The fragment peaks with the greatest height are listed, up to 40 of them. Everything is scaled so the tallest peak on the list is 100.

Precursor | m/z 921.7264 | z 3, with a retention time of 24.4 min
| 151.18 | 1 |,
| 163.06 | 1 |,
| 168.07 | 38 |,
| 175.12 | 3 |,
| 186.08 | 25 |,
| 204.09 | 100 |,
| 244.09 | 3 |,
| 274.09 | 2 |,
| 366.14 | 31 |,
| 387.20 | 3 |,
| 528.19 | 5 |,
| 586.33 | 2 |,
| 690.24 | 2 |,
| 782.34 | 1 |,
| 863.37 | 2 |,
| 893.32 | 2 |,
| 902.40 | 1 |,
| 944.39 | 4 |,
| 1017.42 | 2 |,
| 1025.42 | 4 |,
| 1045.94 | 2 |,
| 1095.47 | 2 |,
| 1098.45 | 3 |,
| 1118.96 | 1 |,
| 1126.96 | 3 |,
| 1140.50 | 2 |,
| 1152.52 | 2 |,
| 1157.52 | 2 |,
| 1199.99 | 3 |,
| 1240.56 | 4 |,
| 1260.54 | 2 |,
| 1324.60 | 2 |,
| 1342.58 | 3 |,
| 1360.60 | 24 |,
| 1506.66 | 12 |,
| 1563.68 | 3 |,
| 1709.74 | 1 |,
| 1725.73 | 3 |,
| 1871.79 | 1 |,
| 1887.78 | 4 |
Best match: DQGC(+57.02)IEEQGVEDSANEDSVDAKPDR
Chance of being right: 0.90
Calculated monoisotopic mass: 2762.1573 Da
Error: +0.0 ppm
Matched intensity: 6%
Observed mass: 2762.157 Da
Peak labels: {"y1": 175.12, "b2": 244.09, "y3": 387.20, "y5": 586.33, "y17++": 902.40, "y20++": 1095.47, "b10-H2O": 1098.45, "y23++": 1260.54}

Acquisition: The protease used was trypsin. Fragmentation was done with HCD.